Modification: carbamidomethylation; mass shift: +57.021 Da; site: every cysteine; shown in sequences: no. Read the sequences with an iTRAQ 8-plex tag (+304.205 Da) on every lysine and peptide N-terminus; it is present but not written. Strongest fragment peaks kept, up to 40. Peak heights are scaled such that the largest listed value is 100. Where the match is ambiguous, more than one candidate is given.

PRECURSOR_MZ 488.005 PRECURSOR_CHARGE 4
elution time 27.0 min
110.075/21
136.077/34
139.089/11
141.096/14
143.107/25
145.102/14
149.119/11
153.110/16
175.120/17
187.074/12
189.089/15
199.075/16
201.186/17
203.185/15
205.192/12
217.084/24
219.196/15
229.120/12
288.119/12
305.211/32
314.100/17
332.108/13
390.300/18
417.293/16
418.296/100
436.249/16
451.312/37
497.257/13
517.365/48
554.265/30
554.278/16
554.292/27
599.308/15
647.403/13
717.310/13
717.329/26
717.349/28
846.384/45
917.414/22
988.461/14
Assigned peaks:
mz,ion
175.120,y1+
497.257,y4+
554.278,y5+
717.349,y6+
846.384,y7+
917.414,y8+
988.461,y9+
418.296,b1+
517.365,b2+
390.300,a1+
217.084,int(DT)
229.120,int(LD)
288.119,int(TDA)
314.100,int(DTD-H2O)
332.108,int(DTD)
136.077,imm. Y
305.211,tag ion
Sequence: IVLDTDAAEYGGHQR
Conf.: 0.99
Elemental formula: C77[13C]7H133N24[15N]O28
Theoretical neutral mass: 1947.9957 Da
Cleavages seen: 9 of 14
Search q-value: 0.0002
Protein's organism: Felis catus
Stretches of unproven order: L3-D6, G12-Q14

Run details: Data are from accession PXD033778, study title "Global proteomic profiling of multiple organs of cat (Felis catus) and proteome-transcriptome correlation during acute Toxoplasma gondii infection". Biological source: Felis catus. Sample details: time: 7 days post-infection. Proteins were cut into peptides with trypsin. Data were collected on TripleTOF 5600.